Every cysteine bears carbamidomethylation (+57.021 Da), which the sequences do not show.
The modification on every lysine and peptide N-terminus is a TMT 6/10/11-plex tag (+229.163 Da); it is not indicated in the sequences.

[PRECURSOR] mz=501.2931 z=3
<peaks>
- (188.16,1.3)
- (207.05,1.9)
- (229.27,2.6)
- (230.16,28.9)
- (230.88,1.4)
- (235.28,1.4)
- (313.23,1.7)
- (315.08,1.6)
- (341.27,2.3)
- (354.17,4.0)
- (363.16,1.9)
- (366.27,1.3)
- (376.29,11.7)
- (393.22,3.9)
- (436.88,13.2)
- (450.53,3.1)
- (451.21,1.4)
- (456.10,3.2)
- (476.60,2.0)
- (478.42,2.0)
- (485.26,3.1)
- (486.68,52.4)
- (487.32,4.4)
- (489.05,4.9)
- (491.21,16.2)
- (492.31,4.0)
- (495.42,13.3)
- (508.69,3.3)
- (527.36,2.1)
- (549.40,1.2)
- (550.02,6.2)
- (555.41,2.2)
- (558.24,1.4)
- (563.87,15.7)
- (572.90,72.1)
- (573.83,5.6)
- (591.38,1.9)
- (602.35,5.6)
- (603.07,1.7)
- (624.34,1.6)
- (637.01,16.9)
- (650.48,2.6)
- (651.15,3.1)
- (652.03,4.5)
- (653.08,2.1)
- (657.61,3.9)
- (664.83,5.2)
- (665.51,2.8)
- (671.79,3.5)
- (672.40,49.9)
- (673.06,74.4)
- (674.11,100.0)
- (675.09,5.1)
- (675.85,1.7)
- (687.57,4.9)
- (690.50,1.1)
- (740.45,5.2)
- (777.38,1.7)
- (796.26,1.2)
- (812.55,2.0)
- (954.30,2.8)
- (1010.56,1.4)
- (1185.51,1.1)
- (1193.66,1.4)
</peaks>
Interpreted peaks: 376.29 y1, 527.36 y2, 1010.56 y7, 393.22 b1, 563.87 b8++, 354.17 y4-H2O++, 672.40 b4-H2O, 495.42 parent-H2O+++
Proposed peptides:
#1 YVVVSTPEK, carrying a sodium ion in place of a proton (+21.982 Da) at an undetermined site (90%)
Organism: Mus musculus
Neutral mass: 1500.857 Da

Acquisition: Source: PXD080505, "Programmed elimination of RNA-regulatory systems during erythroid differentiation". The study covers Homo sapiens and Mus musculus. Recorded for this sample: material: sorted blood reticulocytes; method: TMT multiplexed, SPS-MS3 with FAIMS; fraction: BPRP fraction 10. Digest: trypsin. Ions fragmented via CID. Low-resolution MS/MS; allow 0.5 m/z on fragment masses.